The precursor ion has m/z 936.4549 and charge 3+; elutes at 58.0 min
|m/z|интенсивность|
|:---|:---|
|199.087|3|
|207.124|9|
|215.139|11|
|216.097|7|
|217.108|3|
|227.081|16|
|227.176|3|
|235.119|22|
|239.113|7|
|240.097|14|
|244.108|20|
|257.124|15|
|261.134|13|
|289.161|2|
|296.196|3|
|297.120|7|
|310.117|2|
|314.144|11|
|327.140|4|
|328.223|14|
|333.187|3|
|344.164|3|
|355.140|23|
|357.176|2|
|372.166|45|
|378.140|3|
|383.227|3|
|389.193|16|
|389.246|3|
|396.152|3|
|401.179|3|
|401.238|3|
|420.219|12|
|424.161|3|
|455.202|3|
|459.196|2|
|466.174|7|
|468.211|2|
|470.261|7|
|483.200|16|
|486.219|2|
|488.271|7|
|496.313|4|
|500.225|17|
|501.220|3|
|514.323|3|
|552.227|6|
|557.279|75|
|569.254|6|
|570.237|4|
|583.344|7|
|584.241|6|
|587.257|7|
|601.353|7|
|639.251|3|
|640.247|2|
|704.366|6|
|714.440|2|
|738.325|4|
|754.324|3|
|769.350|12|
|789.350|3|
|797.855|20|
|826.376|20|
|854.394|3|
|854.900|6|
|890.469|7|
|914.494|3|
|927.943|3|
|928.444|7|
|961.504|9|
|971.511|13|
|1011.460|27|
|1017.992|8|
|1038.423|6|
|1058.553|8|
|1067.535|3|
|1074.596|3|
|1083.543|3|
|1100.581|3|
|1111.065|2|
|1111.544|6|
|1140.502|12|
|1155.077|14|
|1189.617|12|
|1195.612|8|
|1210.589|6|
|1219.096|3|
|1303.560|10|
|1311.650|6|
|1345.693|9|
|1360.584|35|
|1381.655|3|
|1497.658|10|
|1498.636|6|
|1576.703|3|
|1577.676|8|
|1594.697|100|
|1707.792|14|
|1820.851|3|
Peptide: WGQQSSVTLLLPHGYEGQGPDHSSAR [99%]
Mods: none | Theoretical neutral mass: 2806.3423 Da | Intensity explained: 66% | Measured neutral mass: 2806.343 Da | Residues the ladder does not order: W1-G2, T8-L9, G17-Q18, P20-D21, S24-R26
Marked peaks: 1594.697 -> y(15); 557.279 -> y(5); 372.166 -> b(3); 1360.584 -> y(13); 1011.460 -> y(10); 355.140 -> b(3)-NH3; 235.119 -> int PH; 826.376 -> y(8); 244.108 -> b(2); 797.855 -> y(15)²⁺; 500.225 -> b(4); 483.200 -> b(4)-NH3; 257.124 -> int QQ; 328.223 -> int TLL; 1707.792 -> y(16); 1140.502 -> y(11); 769.350 -> y(7); 420.219 -> y(4); 215.139 -> int TL; 314.144 -> int GQQ; 1303.560 -> y(12); 1497.658 -> y(14); 207.124 -> int PH-CO; 1577.676 -> y(15)-NH3; 1017.992 -> y(19)²⁺; 216.097 -> int QS; 587.257 -> b(5); 569.254 -> b(5)-H2O; 584.241 -> int PHGYE; 570.237 -> b(5)-NH3; 401.238 -> int SVTL; 1067.535 -> y(20)²⁺; 333.187 -> y(3); 401.179 -> int GQQS; 854.394 -> y(16)²⁺; 1576.703 -> y(15)-H2O; 789.350 -> y(15)-NH3²⁺; 1083.543 -> b(10)-NH3; 227.176 -> int LL; 1100.581 -> b(10); 1820.851 -> y(17); 455.202 -> int PHGY; 1111.065 -> y(21)²⁺
Likely interfering peptide: LASQQGVDLASVTGTGVGGR/2 at m/z 936.99, with 289.161 -> y(3); 704.366 -> y(8); 890.469 -> y(10); 961.504 -> y(11); 1189.617 -> y(13)

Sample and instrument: Taxon: Microbacterium sp. Sample conditions: strain: HG3. Protease used: trypsin. Acquisition was done on Q Exactive HF.